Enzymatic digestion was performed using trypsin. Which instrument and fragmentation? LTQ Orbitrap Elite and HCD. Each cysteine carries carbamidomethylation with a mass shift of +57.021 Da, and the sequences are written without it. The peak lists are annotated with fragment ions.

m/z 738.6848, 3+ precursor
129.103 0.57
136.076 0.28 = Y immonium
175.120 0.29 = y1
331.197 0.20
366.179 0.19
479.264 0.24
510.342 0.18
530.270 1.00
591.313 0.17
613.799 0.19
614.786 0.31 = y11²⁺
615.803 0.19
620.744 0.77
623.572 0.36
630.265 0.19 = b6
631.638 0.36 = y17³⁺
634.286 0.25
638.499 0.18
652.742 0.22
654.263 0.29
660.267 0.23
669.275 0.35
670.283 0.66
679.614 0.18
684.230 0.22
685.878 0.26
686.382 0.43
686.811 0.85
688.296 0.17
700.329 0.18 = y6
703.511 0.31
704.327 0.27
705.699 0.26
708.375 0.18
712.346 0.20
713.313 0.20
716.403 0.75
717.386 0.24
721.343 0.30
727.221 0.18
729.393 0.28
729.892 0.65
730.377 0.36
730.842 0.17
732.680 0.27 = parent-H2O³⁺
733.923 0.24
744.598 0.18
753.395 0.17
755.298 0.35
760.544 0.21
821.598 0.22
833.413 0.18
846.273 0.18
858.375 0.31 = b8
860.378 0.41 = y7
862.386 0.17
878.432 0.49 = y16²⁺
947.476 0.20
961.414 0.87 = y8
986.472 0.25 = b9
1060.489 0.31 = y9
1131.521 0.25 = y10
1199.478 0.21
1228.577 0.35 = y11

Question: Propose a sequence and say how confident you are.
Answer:
1) ASYHGNLDKPAVTCENNPAR - 99%